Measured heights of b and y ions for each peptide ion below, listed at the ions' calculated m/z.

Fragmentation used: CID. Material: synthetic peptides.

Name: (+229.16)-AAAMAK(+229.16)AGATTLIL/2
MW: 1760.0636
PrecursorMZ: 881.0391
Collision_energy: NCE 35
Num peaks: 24
301.207 2 b(1)
372.244 3 b(2)
443.282 2 b(3)
537.331 5 b(7)++
565.841 4 b(8)++
574.322 3 b(4)
601.360 9 b(9)++
631.403 2 y(6)
645.359 3 b(5)
651.884 9 b(10)++
688.424 4 y(7)
695.420 1 y(12)++
702.408 41 b(11)++
730.939 10 y(13)++
759.461 96 y(8)
815.492 100 b(13)++
1002.617 3 b(6)
1073.654 3 b(7)
1116.719 1 y(9)
1130.676 2 b(8)
1187.756 2 y(10)
1201.713 3 b(9)
1318.797 2 y(11)
1389.834 1 y(12)

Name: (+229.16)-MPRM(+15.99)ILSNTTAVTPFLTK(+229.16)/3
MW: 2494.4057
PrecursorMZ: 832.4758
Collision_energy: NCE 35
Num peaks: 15
361.211 1 b(1)
376.276 5 y(1)
417.768 4 y(5)++
468.292 3 y(6)++
477.323 8 y(2)
590.407 6 y(3)
695.873 5 b(10)++
731.391 13 b(11)++
737.476 4 y(4)
780.926 22 b(12)++
811.472 100 y(13)++
935.576 9 y(6)
953.510 2 b(15)++
1034.645 3 y(7)
1105.682 1 y(8)

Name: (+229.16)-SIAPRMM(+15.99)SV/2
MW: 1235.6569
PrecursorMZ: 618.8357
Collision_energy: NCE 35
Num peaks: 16
205.118 6 y(2)
317.202 39 b(1)
377.742 35 b(5)++
430.286 50 b(2)
443.263 41 b(6)++
460.738 2 y(8)++
483.194 9 y(4)
501.323 100 b(3)
516.780 26 b(7)++
560.296 65 b(8)++
598.376 6 b(4)
736.348 37 y(6)
754.477 20 b(5)
807.385 35 y(7)
885.518 4 b(6)
920.469 22 y(8)

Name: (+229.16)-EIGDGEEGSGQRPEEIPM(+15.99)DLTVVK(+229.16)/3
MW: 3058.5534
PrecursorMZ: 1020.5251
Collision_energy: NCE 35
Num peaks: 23
359.213 15 b(1)
376.276 23 y(1)
475.344 15 y(2)
574.413 15 y(3)
644.345 100 b(4)
675.460 8 y(4)
722.847 15 b(12)++
788.544 69 y(5)
830.409 15 b(6)
835.895 15 b(14)++
886.495 8 y(13)++
900.416 46 b(15)++
956.958 31 b(16)++
959.452 23 b(7)
1051.062 15 y(17)++
1136.516 46 b(19)++
1147.659 15 y(8)
1208.615 100 y(20)++
1260.744 8 y(9)
1293.116 8 b(22)++
1342.650 15 b(23)++
1351.181 15 y(23)++
1444.687 8 b(12)

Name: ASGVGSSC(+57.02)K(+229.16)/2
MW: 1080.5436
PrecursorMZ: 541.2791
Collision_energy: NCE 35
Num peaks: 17
216.098 5 b(3)
315.166 19 b(4)
355.689 5 y(4)++
372.188 9 b(5)
376.276 24 y(1)
384.200 9 y(5)++
433.734 25 y(6)++
459.220 12 b(6)
462.245 62 y(7)++
505.761 21 y(8)++
536.306 24 y(2)
623.338 39 y(3)
706.282 5 b(8)
710.370 32 y(4)
767.392 100 y(5)
866.460 1 y(6)
923.482 8 y(7)

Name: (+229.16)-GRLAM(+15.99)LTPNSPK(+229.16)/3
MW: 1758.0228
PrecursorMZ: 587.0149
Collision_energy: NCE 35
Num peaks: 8
376.276 14 y(1)
386.232 29 y(5)++
473.328 71 y(2)
494.794 57 b(7)++
560.361 100 y(3)
643.858 29 b(10)++
771.456 86 y(5)
988.581 14 b(7)

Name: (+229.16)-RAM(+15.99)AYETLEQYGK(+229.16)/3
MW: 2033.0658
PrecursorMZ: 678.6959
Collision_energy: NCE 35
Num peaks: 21
298.684 3 y(3)++
376.276 11 y(1)
433.297 83 y(2)
484.247 14 b(6)++
534.771 22 b(7)++
591.313 17 b(8)++
596.361 69 y(3)
598.822 6 y(8)++
655.834 69 b(9)++
719.864 100 b(10)++
724.419 36 y(4)
801.395 61 b(11)++
829.906 11 b(12)++
838.444 3 b(5)
853.462 25 y(5)
966.546 3 y(6)
967.487 8 b(6)
1067.593 6 y(7)
1068.535 6 b(7)
1181.619 6 b(8)
1310.661 6 b(9)

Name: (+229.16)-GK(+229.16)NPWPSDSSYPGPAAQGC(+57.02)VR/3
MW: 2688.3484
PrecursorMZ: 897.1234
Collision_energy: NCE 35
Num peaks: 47
322.728 1 b(2)++
379.750 4 b(3)++
428.276 5 b(4)++
429.716 7 y(8)++
458.227 2 y(9)++
491.239 5 y(4)
506.753 48 y(10)++
521.316 32 b(5)++
569.842 4 b(6)++
588.285 5 y(11)++
613.358 3 b(7)++
619.298 8 y(5)
644.450 3 b(2)
670.872 86 b(8)++
675.317 1 y(13)++
690.335 7 y(6)
714.388 12 b(9)++
758.492 46 b(3)
761.372 4 y(7)
776.346 1 y(15)++
824.873 7 y(16)++
839.435 76 b(11)++
855.545 3 b(4)
858.425 14 y(8)
915.447 13 y(9)
916.473 10 b(13)++
917.912 2 y(17)++
964.999 1 b(14)++
966.439 5 y(18)++
1000.518 6 b(15)++
1012.499 100 y(10)
1023.460 1 y(19)++
1036.036 3 b(16)++
1041.625 15 b(5)
1100.065 4 b(17)++
1128.576 2 b(18)++
1175.563 10 y(11)
1208.591 1 b(19)++
1258.126 4 b(20)++
1262.595 10 y(12)
1340.736 3 b(8)
1349.627 27 y(13)
1464.654 2 y(14)
1514.800 3 b(10)
1551.686 2 y(15)
1648.738 18 y(16)
1677.864 9 b(11)

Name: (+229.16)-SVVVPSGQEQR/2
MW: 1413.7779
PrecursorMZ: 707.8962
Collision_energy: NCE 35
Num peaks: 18
303.178 18 y(2)
317.202 18 b(1)
416.271 26 b(2)
432.220 2 y(3)
515.339 70 b(3)
549.799 2 y(10)++
560.279 24 y(4)
614.407 86 b(4)
617.300 100 y(5)
798.492 6 b(6)
801.385 98 y(7)
855.514 4 b(7)
900.453 36 y(8)
983.572 8 b(8)
999.522 36 y(9)
1098.590 18 y(10)
1112.615 26 b(9)
1240.673 10 b(10)

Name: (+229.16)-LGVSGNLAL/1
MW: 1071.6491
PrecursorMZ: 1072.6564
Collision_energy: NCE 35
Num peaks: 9
343.254 3 b(1)
400.276 7 b(2)
499.344 15 b(3)
586.376 11 b(4)
643.398 5 b(5)
730.409 2 y(8)
757.441 47 b(6)
870.525 78 b(7)
941.562 100 b(8)